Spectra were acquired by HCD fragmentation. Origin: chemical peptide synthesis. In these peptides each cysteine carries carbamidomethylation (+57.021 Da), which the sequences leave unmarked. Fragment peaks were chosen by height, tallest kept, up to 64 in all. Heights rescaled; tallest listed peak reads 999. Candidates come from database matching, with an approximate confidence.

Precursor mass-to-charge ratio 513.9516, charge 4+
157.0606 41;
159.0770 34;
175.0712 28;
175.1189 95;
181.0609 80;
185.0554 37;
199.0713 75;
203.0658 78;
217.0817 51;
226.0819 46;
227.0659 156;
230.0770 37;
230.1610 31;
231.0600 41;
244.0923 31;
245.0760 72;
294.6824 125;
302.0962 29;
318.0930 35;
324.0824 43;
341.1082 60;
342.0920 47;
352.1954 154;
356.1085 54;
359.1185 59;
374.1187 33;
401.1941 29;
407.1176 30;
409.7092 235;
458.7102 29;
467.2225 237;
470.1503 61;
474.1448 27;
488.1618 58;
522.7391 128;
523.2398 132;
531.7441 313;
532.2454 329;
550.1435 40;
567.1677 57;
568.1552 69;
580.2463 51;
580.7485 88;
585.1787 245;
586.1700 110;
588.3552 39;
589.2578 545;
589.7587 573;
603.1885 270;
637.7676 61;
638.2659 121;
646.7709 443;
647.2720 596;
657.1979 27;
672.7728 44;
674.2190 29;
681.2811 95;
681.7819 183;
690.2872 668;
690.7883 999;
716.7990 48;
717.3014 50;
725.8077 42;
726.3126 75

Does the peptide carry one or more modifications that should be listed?
Modifications to report: none.

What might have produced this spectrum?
{"EDENDASDDEDDDEKRR": "99%"}

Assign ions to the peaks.
int AS: 159.0770
int SD-CO: 175.0712
y1: 175.1189
int SD-H2O: 185.0554
int SD: 203.0658
a2: 217.0817
int EN-H2O: 226.0819
b2-H2O: 227.0659
int ND: 230.0770
y3 2+: 230.1610
int DD: 231.0600
int EN: 244.0923
b2: 245.0760
y4 2+: 294.6824
int SDD: 318.0930
int DEN-H2O: 341.1082
y5 2+: 352.1954
b3-H2O: 356.1085
int DEN: 359.1185
b3: 374.1187
y6-NH3 2+: 401.1941
y6 2+: 409.7092
y7-NH3 2+: 458.7102
y7 2+: 467.2225
b4-H2O: 470.1503
int DEND: 474.1448
b4: 488.1618
y8-H2O 2+: 522.7391
y8-H2O 2+ isotope: 523.2398
y8 2+: 531.7441
y8 2+ isotope: 532.2454
y9-H2O 2+: 580.2463
y9-NH3 2+: 580.7485
b5-H2O: 585.1787
y4: 588.3552
y9 2+: 589.2578
y9 2+ isotope: 589.7587
b5: 603.1885
y10-H2O 2+: 637.7676
y10 2+: 646.7709
y10 2+ isotope: 647.2720
b6-NH3: 657.1979
y11-H2O 2+: 681.2811
y11 2+: 690.2872
y11 2+ isotope: 690.7883
y12-H2O 2+: 716.7990
y12-H2O 2+ isotope: 717.3014
y12 2+: 725.8077

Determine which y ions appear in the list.
y1, y3, y4, y5, y6, y7, y8, y9, y10, y11 and y12.